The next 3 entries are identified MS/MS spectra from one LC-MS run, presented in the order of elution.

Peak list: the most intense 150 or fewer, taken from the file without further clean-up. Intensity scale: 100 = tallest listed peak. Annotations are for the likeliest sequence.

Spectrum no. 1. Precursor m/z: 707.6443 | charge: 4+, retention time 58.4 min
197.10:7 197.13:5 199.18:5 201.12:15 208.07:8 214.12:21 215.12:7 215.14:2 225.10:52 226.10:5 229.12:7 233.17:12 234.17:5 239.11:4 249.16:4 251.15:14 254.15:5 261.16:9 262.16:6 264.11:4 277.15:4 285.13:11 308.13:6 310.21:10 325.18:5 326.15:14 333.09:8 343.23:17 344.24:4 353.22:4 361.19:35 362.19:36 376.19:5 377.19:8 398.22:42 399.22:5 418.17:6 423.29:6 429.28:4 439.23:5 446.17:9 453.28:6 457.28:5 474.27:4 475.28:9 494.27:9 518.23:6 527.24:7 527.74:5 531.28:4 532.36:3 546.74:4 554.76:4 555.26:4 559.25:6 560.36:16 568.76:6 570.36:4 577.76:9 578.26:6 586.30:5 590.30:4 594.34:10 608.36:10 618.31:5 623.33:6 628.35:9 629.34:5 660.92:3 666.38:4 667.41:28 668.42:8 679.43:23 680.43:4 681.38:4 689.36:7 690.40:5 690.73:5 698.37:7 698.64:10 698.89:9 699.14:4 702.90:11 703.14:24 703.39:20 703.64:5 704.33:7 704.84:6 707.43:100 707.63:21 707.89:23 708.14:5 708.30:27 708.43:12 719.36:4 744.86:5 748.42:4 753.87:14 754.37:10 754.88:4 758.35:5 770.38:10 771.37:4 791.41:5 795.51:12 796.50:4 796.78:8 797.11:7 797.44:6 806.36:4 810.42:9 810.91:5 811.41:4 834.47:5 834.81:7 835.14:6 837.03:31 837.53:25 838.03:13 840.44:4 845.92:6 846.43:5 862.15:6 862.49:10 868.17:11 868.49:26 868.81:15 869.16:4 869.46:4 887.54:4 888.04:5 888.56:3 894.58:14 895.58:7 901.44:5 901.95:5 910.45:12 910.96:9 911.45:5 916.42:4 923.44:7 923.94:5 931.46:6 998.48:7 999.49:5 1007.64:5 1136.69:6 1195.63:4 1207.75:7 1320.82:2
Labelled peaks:
343.23 y3 +PVK
570.36 y5 +NI
667.41 y6 +P
795.51 y7 +K
894.58 y8 +V
1136.69 y10 +EI
1207.75 y11 +A
1320.82 y12 +L
660.92 y12^2
837.03 y16^2
887.54 y17^2 +T
690.40 y20^3 +GTH
796.78 y23^3 +FGD
834.47 y24^3 +L
868.17 y25^3 +T
225.10 b2 +SH
326.15 b3 +T
439.23 b4 +L
586.30 b5 +F
758.35 b7 +GD
916.42 b9 +GT
527.24 b10^2 +H
577.76 b11^2 +T
704.33 b14^2 +PGV
753.87 b15^2 +V
810.42 b16^2 +L
845.92 b17^2 +A
910.45 b18^2 +E
308.13 b3-H2O
518.23 b10-H2O^2
568.76 b11-H2O^2
744.86 b15-H2O^2
901.44 b18-H2O^2
197.10 a2
702.90 prec-H2O^4
703.14 prec-NH3^4
254.15 internal PGV
310.21 internal IPV
325.18 internal PNI
353.22 internal PGVV
453.28 internal KPNI
226.10 b2 iso1
344.24 y3 iso1
527.74 b10^2 iso1
578.26 b11^2 iso1
668.42 y6 iso1
690.73 y20^3 iso1
703.39 prec-NH3^4 iso1
703.64 prec-NH3^4 iso2
704.84 b14^2 iso1
754.37 b15^2 iso1
754.88 b15^2 iso2
834.81 y24^3 iso1
835.14 y24^3 iso2
837.53 y16^2 iso1
838.03 y16^2 iso2
846.43 b17^2 iso1
888.04 y17^2 iso1
895.58 y8 iso1
901.95 b18-H2O^2 iso1
910.96 b18^2 iso1
911.45 b18^2 iso2
Peptide call: SHTLFGDGTHTPGVVLAEIVKPNIPVK picked at isotope +1
Assignment confidence: near certain, 99%
Could also be: none
Cleavages seen: 18 of 26

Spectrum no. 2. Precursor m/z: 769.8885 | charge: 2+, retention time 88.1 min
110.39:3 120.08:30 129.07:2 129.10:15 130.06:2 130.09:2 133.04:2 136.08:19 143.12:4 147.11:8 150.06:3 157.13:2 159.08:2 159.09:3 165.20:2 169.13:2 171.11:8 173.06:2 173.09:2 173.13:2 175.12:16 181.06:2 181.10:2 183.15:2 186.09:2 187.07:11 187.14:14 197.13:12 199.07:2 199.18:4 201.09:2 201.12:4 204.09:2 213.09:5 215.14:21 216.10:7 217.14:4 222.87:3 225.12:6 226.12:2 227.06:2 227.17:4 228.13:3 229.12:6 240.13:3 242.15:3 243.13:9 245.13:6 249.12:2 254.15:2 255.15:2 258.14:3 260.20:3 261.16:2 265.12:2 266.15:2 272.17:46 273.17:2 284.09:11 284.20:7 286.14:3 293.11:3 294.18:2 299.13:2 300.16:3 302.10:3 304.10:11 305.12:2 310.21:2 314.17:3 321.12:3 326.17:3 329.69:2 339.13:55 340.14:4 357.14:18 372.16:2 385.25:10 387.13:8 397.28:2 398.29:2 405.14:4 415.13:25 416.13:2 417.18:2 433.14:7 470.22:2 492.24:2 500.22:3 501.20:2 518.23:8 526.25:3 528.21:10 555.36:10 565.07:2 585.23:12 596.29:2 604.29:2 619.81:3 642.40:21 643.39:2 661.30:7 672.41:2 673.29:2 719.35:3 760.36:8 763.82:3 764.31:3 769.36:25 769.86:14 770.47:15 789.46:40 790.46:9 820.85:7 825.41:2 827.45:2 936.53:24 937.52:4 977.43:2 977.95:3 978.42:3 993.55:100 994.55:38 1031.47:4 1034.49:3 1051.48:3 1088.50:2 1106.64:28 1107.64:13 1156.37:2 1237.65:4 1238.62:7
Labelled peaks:
175.12 y1 +R
272.17 y2 +P
385.25 y3 +I
555.36 y5 +GL
642.40 y6 +S
789.46 y7 +F
936.53 y8 +F
993.55 y9 +G
1106.64 y10 +L
302.10 b3 +EN(deam)G
433.14 b4 +M
255.15 y2-NH3
227.06 b2-H2O
284.09 b3-H2O
415.13 b4-H2O
528.21 b5-H2O
585.23 b6-H2O
143.12 internal LG-CO
171.11 internal LG
173.06 internal N(deam)G
199.18 internal LI-CO
217.14 internal ML-CO
227.17 internal LI
240.13 internal SGL-H2O
245.13 internal ML
258.14 internal SGL
284.20 internal GLI
304.10 internal N(deam)GM
417.18 internal N(deam)GML
120.08 imm. F
416.13 b4-H2O iso1
994.55 y9 iso1
1107.64 y10 iso1
Peptide call: EN(deam)GMLGFFSGLIPR
Assignment confidence: very likely, 90%
Could also be: none
Cleavages seen: 10 of 13

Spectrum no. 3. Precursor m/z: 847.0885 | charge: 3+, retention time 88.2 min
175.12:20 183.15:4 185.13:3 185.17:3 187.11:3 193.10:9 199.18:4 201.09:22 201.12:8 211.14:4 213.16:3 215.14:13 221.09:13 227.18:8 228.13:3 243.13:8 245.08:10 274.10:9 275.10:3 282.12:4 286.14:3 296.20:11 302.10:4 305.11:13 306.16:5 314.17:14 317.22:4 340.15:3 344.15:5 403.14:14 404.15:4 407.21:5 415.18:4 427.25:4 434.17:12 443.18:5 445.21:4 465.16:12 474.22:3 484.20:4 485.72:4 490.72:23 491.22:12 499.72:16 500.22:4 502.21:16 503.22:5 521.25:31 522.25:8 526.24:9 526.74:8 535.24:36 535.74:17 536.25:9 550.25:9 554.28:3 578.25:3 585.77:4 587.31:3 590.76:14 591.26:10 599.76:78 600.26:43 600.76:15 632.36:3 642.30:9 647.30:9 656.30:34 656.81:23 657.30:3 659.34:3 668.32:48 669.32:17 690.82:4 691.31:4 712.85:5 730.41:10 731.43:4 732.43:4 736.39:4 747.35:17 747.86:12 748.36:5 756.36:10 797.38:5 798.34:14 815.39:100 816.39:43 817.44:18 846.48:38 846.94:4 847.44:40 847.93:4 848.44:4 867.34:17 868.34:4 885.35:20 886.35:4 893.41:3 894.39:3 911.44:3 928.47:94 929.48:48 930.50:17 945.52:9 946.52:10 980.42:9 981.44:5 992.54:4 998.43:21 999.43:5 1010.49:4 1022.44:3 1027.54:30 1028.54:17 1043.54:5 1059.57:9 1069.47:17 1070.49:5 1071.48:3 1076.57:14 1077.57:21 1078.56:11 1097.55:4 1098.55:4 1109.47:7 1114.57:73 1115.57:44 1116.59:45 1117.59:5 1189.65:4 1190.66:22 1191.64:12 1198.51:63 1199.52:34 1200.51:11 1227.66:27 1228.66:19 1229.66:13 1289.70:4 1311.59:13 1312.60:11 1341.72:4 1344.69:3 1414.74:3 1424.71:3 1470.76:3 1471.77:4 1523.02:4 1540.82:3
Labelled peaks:
175.12 y1 +R
306.16 y2 +M
407.21 y3 +T
521.25 y4 +N
668.32 y5 +F
815.39 y6 +F
928.47 y7 +L
1027.54 y8 +V
1114.57 y9 +S
1227.66 y10 +L
1540.82 y13 +AEI
282.12 b3 +SGH
885.35 b9
443.18 b9^2
998.43 b10 +I
499.72 b10^2
1069.47 b11 +A
535.24 b11^2
1198.51 b12 +E
599.76 b12^2
1311.59 b13 +I
656.30 b13^2
712.85 b14^2 +L
756.36 b15^2 +S
797.38 y6-H2O
911.44 y7-NH3
1097.55 y9-NH3
867.34 b9-H2O
434.17 b9-H2O^2
980.42 b10-H2O
490.72 b10-H2O^2
526.24 b11-H2O^2
590.76 b12-H2O^2
647.30 b13-H2O^2
747.35 b15-H2O^2
185.13 internal IA
185.17 internal VL-CO
187.11 internal SV
199.18 internal IL-CO
201.09 internal AE
201.12 internal SI
213.16 internal VL
215.14 internal EI-CO
227.18 internal IL
243.13 internal EI
286.14 internal PTS
314.17 internal IAE
427.25 internal IAEI
491.22 b10-H2O^2 iso1
500.22 b10^2 iso1
522.25 y4 iso1
526.74 b11-H2O^2 iso1
535.74 b11^2 iso1
536.25 b11^2 iso2
591.26 b12-H2O^2 iso1
600.26 b12^2 iso1
600.76 b12^2 iso2
656.81 b13^2 iso1
657.30 b13^2 iso2
669.32 y5 iso1
747.86 b15-H2O^2 iso1
748.36 b15-H2O^2 iso2
816.39 y6 iso1
929.48 y7 iso1
999.43 b10 iso1
1028.54 y8 iso1
1098.55 y9-NH3 iso1
1115.57 y9 iso1
1199.52 b12 iso1
1228.66 y10 iso1
1229.66 y10 iso2
1312.60 b13 iso1
Peptide call: SGHPTSC(cam)ASIAEILSVLFFNTMR picked at isotope +1
Assignment confidence: near certain, 99%
Could also be: none
Cleavages seen: 15 of 22

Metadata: The sample analysed here came from Psylliodes chrysocephalus. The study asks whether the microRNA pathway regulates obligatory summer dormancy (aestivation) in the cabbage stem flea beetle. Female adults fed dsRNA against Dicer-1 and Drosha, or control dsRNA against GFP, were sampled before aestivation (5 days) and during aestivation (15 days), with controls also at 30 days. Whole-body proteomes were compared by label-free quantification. Whole bodies of four females pooled, urea/thiourea extraction, chloroform/methanol precipitation, trypsin digestion in RapiGest, C18 StageTip cleanup; nano-LC reversed phase on Q Exactive HF, data-dependent top-10 HCD, label-free quantification in MaxQuant. Recorded for this sample: material: whole body, adult females (pool of 4). Proteolytic enzyme: trypsin. Ion dissociation was performed by HCD.